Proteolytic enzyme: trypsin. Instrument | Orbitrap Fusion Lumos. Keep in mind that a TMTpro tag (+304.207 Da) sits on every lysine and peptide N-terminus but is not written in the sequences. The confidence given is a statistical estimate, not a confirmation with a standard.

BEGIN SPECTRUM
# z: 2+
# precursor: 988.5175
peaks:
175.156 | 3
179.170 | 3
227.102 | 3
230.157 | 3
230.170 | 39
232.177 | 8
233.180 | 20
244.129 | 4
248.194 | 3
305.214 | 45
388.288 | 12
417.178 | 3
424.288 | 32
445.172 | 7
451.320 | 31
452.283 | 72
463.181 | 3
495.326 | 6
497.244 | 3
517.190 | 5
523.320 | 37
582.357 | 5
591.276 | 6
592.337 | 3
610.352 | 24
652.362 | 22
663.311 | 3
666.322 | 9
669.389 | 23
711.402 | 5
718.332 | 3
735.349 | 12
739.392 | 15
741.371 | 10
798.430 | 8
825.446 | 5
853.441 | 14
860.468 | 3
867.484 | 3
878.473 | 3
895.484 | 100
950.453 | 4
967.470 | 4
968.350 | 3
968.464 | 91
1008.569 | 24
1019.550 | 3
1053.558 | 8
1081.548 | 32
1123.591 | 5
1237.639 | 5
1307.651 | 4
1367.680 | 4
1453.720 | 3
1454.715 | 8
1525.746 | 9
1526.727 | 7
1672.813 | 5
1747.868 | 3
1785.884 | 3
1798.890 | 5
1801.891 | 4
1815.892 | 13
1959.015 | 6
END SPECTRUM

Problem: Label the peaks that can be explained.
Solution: 451.32 y1, 669.39 y2, 798.43 y3, 895.48 y4, 1008.57 y5, 1123.59 y6, 1237.64 y7, 1453.72 y9, 452.28 b1, 523.32 b2, 610.35 b3, 739.39 b4, 853.44 b5, 968.46 b6, 1081.55 b7, 1307.65 b9, 652.36 y2-NH3, 592.34 b3-H2O, 950.45 b6-H2O, 424.29 a1, 495.33 a2, 582.36 a3, 711.40 a4, 825.45 a5, 1053.56 a7, 227.10 int. PE, 445.17 int. PEW(diox), 305.21 intact tag

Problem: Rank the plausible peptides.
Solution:
* FASENDLPEW(diox)K - highly likely, 90%